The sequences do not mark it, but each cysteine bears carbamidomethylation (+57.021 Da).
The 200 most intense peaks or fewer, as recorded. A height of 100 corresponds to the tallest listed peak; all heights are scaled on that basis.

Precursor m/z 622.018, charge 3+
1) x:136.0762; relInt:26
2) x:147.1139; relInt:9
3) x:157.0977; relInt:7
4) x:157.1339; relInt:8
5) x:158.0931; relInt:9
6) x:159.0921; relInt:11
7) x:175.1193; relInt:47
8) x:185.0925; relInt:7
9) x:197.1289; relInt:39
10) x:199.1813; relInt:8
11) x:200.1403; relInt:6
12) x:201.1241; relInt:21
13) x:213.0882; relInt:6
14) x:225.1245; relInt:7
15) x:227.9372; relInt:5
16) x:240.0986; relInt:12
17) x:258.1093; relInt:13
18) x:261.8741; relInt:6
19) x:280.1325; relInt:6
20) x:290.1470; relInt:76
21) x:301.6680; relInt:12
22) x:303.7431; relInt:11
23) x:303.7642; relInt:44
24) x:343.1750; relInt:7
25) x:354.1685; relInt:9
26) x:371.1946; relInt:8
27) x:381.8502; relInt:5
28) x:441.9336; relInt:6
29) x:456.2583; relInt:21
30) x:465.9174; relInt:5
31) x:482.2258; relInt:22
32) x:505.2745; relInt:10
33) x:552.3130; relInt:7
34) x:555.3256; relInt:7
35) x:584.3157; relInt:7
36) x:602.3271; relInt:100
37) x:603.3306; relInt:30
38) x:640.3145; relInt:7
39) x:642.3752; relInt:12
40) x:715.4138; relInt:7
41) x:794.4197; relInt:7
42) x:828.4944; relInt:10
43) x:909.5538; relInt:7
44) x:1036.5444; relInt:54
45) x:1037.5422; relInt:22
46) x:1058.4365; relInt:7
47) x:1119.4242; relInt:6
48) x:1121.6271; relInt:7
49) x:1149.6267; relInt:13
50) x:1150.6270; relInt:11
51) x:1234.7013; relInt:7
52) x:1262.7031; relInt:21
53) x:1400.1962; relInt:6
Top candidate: [Gln->pyro-Glu]-QLEQVIARDLLPSKDR
Conf.: 0.99
Modifications: cyclisation to pyroglutamate on the N-terminus
Molecular formula: C81H138N24O26
Matched intensity: 71%
Backbone bonds with an ion: 10 of 15
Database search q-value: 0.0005
Neutral mass: 1863.032 Da
Explained peaks: y1 at 175.1193, y2 at 290.1470, y4 at 505.2745, y5 at 602.3271, y5^2 at 301.6680, y6 at 715.4138, y7 at 828.4944, y11^2 at 642.3752, b2 at 225.1245, b3 at 354.1685, b4 at 482.2258, b9 at 1036.5444, b10 at 1149.6267, b11 at 1262.7031, y1-NH3 at 158.0931, y5-H2O at 584.3157, a2 at 197.1289, a10 at 1121.6271, internal PS-CO at 157.0977, internal PS at 185.0925, internal EQ-H2O at 240.0986, internal EQ at 258.1093, internal ARD at 343.1750, internal LEQ at 371.1946, internal IARD at 456.2583, y5 iso1 at 603.3306, b9 iso1 at 1037.5422, b10 iso1 at 1150.6270

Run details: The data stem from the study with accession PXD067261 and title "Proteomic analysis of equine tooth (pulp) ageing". Taxonomy: Equus caballus. Experimental condition: material: dental pulp of cheek tooth; extract: guanidine hydrochloride extract. Proteins were cut into peptides with trypsin. Instrument used: Q Exactive HF.